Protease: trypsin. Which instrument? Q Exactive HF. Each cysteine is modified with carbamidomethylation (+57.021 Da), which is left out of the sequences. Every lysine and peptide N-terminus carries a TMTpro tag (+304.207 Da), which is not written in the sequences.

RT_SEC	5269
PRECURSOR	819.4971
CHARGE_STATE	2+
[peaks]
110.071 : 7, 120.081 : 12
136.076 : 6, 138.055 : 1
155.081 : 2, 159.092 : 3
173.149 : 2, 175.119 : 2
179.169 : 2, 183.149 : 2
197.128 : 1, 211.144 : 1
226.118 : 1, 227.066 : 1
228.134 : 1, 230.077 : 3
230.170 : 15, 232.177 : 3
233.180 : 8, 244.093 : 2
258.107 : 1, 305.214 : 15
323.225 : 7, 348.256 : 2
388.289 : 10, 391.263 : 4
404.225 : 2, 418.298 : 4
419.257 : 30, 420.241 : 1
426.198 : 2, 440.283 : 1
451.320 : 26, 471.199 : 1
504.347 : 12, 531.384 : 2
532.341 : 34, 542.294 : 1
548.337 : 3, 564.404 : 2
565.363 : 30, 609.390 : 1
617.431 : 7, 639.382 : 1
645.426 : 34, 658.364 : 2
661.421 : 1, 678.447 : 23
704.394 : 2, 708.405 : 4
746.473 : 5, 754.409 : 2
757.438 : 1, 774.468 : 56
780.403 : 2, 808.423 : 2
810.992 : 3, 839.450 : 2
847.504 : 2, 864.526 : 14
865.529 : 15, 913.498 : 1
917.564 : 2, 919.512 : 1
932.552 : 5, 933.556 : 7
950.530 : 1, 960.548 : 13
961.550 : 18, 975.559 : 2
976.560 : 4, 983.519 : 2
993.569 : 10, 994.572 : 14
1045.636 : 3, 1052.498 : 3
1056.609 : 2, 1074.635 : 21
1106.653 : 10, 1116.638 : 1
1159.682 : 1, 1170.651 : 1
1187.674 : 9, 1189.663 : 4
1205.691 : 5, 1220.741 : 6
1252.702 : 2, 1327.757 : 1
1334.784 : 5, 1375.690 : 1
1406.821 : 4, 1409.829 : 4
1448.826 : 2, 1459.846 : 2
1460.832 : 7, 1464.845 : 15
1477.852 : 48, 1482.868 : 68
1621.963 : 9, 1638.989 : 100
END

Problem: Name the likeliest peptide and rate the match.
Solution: NLIEWLNK (near certain)

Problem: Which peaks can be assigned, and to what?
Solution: [(774.468, "b(4)"), (532.341, "b(2)"), (645.426, "b(3)"), (565.363, "y(2)"), (419.257, "b(1)"), (451.320, "y(1)"), (678.447, "y(3)"), (305.214, "intact tag"), (864.526, "y(4)"), (960.548, "b(5)"), (504.347, "a(2)"), (1106.653, "y(6)"), (993.569, "y(5)"), (1187.674, "b(7)"), (617.431, "a(3)"), (746.473, "a(4)"), (932.552, "a(5)"), (391.263, "a(1)"), (810.992, "precursor-17^2"), (159.092, "immonium W"), (548.337, "y(2)-17"), (847.504, "y(4)-17"), (975.559, "y(5)-18"), (1056.609, "b(6)-17"), (542.294, "internal LIEW"), (757.438, "b(4)-17"), (1170.651, "b(7)-17"), (1159.682, "a(7)"), (661.421, "y(3)-17")]

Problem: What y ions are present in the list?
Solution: y1, y2, y3, y4, y5 and y6.

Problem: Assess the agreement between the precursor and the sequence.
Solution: Expected m/z 819.4972; deviation -0.1 ppm.

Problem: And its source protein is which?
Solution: Carboxymethylenebutenolidase homolog (Cmbl, Q7TP52), residues 236 to 243.